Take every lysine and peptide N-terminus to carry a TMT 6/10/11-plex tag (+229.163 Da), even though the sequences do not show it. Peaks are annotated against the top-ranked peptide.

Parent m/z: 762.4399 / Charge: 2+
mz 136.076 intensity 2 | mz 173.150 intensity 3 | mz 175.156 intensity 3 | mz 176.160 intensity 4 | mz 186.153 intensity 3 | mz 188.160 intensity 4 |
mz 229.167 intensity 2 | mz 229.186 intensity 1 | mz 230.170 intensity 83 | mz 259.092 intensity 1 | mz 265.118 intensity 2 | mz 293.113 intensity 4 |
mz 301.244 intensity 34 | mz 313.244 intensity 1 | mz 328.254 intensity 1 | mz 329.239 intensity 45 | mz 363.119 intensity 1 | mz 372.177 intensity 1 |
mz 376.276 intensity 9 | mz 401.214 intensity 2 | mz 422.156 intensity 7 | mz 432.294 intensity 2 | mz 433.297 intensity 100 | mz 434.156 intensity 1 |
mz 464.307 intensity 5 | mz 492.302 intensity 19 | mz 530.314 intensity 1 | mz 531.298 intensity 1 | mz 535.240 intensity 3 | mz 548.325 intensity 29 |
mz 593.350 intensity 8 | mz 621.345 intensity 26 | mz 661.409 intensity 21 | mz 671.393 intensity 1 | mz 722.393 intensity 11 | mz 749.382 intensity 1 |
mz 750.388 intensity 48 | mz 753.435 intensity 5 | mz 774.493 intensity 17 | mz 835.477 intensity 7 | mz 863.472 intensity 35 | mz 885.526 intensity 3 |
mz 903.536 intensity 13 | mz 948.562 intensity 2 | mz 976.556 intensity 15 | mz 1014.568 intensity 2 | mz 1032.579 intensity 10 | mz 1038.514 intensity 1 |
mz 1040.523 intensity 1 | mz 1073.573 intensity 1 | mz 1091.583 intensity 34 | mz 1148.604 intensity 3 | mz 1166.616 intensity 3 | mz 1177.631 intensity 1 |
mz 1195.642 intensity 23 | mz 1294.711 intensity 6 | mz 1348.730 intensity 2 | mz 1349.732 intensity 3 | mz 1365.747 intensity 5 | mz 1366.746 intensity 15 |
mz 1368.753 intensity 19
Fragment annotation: 136.076 = imm. Y; 230.170 = whole tag; 259.092 = internal-EE; 372.177 = internal-EEL; 376.276 = y1; 433.297 = y2; 464.307 = a2; 492.302 = b2; 530.314 = y3-H2O; 531.298 = y3-NH3; 548.325 = y3; 593.350 = a3; 621.345 = b3; 661.409 = y4; 722.393 = a4; 750.388 = b4; 753.435 = precursor-H2O++; 774.493 = y5; 835.477 = a5; 863.472 = b5; 885.526 = y6-H2O; 903.536 = y6; 948.562 = a6; 976.556 = b6; 1014.568 = y7-H2O; 1032.579 = y7; 1073.573 = b7-H2O; 1091.583 = b7; 1148.604 = b8
Likeliest peptide: YVEELLDGK
Chance of being right: 45%
Other candidates: VYEELLGDK 25%

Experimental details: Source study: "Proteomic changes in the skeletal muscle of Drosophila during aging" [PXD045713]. The sample analysed here came from Drosophila melanogaster. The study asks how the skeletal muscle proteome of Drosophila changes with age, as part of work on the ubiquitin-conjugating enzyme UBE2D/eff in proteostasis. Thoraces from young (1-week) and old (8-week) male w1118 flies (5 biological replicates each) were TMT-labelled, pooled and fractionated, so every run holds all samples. Digestion: trypsin. Fragmentation: HCD; instrument: Orbitrap Fusion.